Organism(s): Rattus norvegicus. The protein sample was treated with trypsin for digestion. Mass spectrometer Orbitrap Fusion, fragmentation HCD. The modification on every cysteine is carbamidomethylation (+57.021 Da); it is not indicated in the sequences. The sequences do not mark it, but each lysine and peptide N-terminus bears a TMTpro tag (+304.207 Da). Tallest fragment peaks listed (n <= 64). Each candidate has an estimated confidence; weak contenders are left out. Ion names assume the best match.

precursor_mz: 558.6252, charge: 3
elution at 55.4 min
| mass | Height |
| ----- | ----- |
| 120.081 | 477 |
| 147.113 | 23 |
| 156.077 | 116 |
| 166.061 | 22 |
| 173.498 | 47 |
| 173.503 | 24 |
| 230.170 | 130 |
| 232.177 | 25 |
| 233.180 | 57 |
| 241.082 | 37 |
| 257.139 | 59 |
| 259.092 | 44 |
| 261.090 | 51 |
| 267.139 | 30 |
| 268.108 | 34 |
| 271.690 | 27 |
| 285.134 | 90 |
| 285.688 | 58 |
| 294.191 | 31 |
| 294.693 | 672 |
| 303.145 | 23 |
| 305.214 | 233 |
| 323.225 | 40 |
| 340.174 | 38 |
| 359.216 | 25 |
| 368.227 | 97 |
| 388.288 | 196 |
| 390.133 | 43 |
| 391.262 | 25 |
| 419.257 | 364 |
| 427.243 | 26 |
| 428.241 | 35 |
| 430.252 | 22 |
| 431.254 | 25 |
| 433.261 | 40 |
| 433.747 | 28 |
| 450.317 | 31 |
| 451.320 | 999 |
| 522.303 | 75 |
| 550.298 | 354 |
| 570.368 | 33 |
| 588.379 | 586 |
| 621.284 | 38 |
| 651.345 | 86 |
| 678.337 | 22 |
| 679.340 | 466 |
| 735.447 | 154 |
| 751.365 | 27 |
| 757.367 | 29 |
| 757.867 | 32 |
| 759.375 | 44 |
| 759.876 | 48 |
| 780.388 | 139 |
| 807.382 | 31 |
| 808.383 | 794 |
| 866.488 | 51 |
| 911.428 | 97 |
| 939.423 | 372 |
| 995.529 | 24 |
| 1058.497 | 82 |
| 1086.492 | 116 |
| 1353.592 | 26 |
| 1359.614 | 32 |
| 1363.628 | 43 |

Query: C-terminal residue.
Lysine, written K.

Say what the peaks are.
451.320 y1 +K; 588.379 y2 +H; 294.693 y2++; 735.447 y3 +F; 368.227 y3++; 866.488 y4 +M; 433.747 y4++; 995.529 y5 +E; 419.257 b1 +N; 550.298 b2 +M; 679.340 b3 +E; 808.383 b4 +E; 939.423 b5 +M; 1086.492 b6 +F; 570.368 y2-H2O; 391.262 a1; 522.303 a2; 651.345 a3; 780.388 a4; 911.428 a5; 1058.497 a6; 241.082 int EE-H2O; 257.139 int FH-CO; 259.092 int EE; 261.090 int ME; 285.134 int FH; 390.133 int MEE; 120.081 imm. F; 305.214 whole tag

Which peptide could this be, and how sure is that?
1) NMEEMFHK (prob. 99%)

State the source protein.
Voltage-dependent calcium channel subunit alpha-2/delta-3 (Cacna2d3, Q8CFG5), residues 94 to 101.

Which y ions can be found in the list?
y1, y2, y3, y4 and y5.